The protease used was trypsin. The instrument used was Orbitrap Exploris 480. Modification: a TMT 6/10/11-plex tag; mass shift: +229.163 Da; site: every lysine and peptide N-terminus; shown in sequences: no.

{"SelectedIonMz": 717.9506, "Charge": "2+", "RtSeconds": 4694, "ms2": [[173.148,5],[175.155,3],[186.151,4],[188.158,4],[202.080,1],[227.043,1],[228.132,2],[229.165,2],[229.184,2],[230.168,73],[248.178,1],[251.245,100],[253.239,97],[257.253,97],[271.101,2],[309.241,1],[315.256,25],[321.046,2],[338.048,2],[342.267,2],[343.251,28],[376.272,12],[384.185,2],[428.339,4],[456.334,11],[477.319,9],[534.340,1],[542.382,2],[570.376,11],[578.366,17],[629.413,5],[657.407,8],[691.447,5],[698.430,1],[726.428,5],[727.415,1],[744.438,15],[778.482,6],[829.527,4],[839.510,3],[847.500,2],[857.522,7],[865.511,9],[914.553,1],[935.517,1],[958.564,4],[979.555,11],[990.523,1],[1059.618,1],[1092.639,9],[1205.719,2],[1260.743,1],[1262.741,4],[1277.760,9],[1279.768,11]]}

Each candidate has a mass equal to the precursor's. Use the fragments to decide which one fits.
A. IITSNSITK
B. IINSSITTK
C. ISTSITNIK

B, namely IINSSITTK. Matching b and y ions: 8 for A, 16 for B and 4 for C.

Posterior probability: 0.99
Marked peaks:
230.168  whole tag
343.251  b1
315.256  a1
578.366  y3
744.438  b5
376.272  y1
456.334  b2
570.376  b3
979.555  y7
477.319  y2
1092.639  y8
865.511  y6
657.407  b4
857.522  b6
778.482  y5
629.413  a4
726.428  b5-H2O
691.447  y4
428.339  a2
829.527  a6
958.564  b7
839.510  b6-H2O
847.500  y6-H2O
542.382  a3
1059.618  b8
727.415  b5-NH3